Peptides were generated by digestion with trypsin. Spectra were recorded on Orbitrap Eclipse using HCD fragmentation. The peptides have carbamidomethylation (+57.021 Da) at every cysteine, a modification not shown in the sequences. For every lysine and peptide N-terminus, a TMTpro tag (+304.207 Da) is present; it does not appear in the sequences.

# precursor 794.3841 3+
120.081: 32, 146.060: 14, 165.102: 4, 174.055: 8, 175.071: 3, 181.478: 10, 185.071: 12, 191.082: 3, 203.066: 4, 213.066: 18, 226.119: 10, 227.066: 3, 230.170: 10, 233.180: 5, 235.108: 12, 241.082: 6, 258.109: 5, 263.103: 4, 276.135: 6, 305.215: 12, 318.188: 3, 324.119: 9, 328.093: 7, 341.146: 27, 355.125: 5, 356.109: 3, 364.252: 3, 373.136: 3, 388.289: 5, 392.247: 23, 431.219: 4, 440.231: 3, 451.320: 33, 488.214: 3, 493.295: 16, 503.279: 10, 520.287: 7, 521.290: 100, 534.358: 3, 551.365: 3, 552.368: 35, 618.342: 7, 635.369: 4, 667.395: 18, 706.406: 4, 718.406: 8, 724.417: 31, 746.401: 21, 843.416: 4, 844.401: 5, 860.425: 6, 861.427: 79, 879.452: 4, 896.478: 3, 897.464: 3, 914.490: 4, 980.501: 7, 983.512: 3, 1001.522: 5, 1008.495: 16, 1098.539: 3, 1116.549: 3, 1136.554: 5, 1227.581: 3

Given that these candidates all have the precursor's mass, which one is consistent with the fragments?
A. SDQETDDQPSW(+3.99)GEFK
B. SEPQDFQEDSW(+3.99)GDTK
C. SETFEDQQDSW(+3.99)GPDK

B; SEPQDFQEDSW(+3.99)GDTK.

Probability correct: 90%
Ion assignments: 120.081 -> immonium F | 175.071 -> internal-DS-CO | 203.066 -> internal-DS | 226.119 -> internal-PQ | 235.108 -> internal-DF-CO | 258.109 -> internal-QE | 263.103 -> internal-DF | 276.135 -> internal-FQ | 305.215 -> whole tag | 341.146 -> internal-PQD | 355.125 -> internal-QED-H2O | 364.252 -> a1 | 373.136 -> internal-QED | 392.247 -> b1 | 451.320 -> y1 | 488.214 -> internal-PQDF | 493.295 -> a2 | 503.279 -> b2-H2O | 521.290 -> b2 | 534.358 -> y2-H2O | 552.368 -> y2 | 618.342 -> b3 | 667.395 -> y3 | 706.406 -> y4-H2O | 718.406 -> a4 | 724.417 -> y4 | 746.401 -> b4 | 843.416 -> b5-H2O | 844.401 -> b5-NH3 | 861.427 -> b5 | 896.478 -> y5-H2O | 897.464 -> y5-NH3 | 914.490 -> y5 | 980.501 -> a6 | 983.512 -> y6-H2O | 1001.522 -> y6 | 1008.495 -> b6 | 1098.539 -> y7-H2O | 1116.549 -> y7 | 1136.554 -> b7 | 1227.581 -> y8-H2O